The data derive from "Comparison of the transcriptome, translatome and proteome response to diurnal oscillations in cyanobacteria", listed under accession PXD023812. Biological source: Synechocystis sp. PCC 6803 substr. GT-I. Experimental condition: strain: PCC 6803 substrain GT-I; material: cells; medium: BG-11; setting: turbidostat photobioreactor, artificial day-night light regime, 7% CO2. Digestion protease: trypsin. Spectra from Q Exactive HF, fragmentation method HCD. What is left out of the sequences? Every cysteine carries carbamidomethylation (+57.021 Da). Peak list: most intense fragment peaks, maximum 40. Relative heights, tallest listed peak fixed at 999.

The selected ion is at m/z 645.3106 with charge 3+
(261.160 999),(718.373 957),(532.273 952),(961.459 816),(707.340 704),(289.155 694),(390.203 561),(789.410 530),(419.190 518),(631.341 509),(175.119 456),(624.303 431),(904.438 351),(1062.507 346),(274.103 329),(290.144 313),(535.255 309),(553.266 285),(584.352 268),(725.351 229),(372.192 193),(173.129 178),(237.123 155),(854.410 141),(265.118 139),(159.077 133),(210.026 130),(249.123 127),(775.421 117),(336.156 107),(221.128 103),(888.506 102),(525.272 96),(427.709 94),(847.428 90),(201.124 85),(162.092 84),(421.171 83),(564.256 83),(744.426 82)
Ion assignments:
175.119  y1 +R
290.144  y2 +D
419.190  y3 +E
532.273  y4 +L
631.341  y5 +V
718.373  y6 +S
789.410  y7 +A
904.438  y8 +D
961.459  y9 +G
1062.507  y10 +T
289.155  b2 +(+26)-YV
390.203  b3 +T
553.266  b4 +Y
624.303  b5 +A
725.351  b6 +T
372.192  b3-H2O
535.255  b4-H2O
707.340  b6-H2O
854.410  b7-H2O
162.092  a1
261.160  a2
525.272  a4
159.077  int TG
173.129  int VT-CO
201.124  int VT
221.128  int TF-CO
237.123  int TY-CO
249.123  int TF
265.118  int TY
274.103  int TGD
336.156  int TYA
421.171  int FTGD
Call: (+26)-YVTYATFTGDASVLEDR 90%
Mods: an acetaldehyde adduct on the N-terminus
Cleavages seen: 15 of 16